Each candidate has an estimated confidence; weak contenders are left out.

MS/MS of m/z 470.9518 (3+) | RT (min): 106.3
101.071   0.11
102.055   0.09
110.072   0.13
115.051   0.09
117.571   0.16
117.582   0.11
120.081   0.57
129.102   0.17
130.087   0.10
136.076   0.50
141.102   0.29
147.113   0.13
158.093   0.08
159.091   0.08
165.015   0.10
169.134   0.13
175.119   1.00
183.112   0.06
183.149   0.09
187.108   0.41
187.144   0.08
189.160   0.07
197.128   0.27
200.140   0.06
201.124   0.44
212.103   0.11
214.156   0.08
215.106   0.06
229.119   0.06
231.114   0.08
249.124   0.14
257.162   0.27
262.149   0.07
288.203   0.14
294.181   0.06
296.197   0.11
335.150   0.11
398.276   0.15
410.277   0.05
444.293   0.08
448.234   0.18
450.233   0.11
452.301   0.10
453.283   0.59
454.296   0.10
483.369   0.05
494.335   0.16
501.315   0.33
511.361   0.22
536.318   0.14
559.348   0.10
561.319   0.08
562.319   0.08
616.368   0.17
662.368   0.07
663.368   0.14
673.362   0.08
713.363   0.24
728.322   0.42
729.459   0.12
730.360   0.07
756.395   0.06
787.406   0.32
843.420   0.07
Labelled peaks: y1 (175.119), y2 (288.203), y4 (444.293), y5 (501.315), y7 (673.362), y9 (787.406), b3 (398.276), b4 (511.361), y1-17 (158.093), y8-17 (713.363), b4-17 (494.335), a4 (483.369)
Sequence: K(cam)VLIIGGGDGGVLR (confidence 0.45); (cam)-KVLIIGGGDGGVLR (confidence 0.20)
Same sequence; the site is what is uncertain.

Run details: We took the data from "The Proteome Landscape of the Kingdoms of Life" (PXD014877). Recorded for this sample: organism: Gallus gallus; fraction: high-pH fraction 7. Digested with trypsin. Spectra from Q Exactive, fragmentation method HCD.